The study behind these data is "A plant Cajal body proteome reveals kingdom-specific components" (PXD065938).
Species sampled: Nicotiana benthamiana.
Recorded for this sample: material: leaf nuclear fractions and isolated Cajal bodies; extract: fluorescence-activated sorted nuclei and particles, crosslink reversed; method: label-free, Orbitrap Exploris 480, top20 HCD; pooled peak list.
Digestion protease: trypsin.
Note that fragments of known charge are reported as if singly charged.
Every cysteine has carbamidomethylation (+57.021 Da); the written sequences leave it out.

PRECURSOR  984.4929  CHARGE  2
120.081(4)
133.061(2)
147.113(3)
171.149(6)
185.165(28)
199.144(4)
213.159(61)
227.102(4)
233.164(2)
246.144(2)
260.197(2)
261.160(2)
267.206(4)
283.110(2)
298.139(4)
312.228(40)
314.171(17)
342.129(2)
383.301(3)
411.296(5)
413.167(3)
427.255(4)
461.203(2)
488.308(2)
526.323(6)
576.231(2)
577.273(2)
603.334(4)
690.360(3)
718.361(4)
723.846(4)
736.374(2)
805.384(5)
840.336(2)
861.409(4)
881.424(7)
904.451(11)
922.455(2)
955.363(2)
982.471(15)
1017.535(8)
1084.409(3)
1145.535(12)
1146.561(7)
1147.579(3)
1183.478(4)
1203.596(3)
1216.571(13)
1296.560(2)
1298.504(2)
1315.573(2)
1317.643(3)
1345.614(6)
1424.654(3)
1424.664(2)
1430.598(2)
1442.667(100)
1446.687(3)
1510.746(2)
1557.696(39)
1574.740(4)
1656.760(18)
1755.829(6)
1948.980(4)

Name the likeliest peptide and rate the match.
VIVVDPEAYTYDDEVLK [99%]

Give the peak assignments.
y12 at 1442.67, b2 at 213.16, b3 at 312.23, y13 at 1557.70, a2 at 185.17, y14 at 1656.76, int VVD at 314.17, y8 at 982.47, y10 at 1216.57, y9 at 1145.54, y7 at 881.42, b5 at 526.32, y15 at 1755.83, int VV-CO at 171.15, y11 at 1345.61, b4 at 411.30, int IVVD at 427.26, int VV at 199.14, y6 at 718.36, int PE at 227.10, int PEA at 298.14, y5 at 603.33, int DPEA at 413.17, y1 at 147.11, a4 at 383.30, y12-H2O at 1424.65, int DPE at 342.13, y2 at 260.20, y4 at 488.31, int PEAY at 461.20

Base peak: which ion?
The signal at m/z 1442.667 is annotated y12: the last 12 residues (PEAYTYDDEVLK), charge 1+.

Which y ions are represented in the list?
y1, y2, y4, y5, y6, y7, y8, y9, y10, y11, y12, y13, y14 and y15.

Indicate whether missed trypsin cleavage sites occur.
It has none.

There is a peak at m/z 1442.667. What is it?
m/z 1442.667, ion y12, the last 12 residues (PEAYTYDDEVLK), charge 1+.